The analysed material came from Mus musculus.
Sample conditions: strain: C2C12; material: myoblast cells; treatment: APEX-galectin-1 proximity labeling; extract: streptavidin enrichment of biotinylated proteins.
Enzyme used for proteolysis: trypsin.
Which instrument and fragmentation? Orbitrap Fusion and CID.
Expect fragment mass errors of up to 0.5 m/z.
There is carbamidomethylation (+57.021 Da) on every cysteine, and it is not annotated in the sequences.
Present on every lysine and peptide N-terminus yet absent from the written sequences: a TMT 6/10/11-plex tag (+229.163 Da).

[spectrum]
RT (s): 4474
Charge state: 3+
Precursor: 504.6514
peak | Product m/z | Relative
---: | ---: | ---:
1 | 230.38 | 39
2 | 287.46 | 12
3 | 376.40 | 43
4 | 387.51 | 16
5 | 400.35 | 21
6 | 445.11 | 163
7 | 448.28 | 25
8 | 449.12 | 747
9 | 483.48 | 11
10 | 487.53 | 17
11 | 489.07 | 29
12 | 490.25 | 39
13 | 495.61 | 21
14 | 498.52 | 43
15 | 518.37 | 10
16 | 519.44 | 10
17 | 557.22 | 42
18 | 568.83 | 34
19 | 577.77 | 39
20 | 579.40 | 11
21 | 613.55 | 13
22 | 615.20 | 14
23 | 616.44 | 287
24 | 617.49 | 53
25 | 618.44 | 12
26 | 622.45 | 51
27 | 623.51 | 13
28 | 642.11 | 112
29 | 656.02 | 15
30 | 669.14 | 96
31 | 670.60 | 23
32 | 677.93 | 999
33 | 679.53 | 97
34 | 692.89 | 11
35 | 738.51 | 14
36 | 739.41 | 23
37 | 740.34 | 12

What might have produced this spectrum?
{"GITDYKK": 0.90}

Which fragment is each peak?
376.40  y(1)
449.12  y(3)++
557.22  y(5)++
400.35  b(2)
616.44  b(4)
568.83  b(6)++
617.49  b(4) isotope

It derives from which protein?
Voltage-dependent calcium channel subunit alpha-2/delta-1 (Cacna2d1, O08532), residues 329 to 335.

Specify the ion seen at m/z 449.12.
The peak at m/z 449.12 is assigned to y(3)++, which represents the last 3 residues (YKK), charge 2+.

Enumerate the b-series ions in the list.
b2, b4 and b6.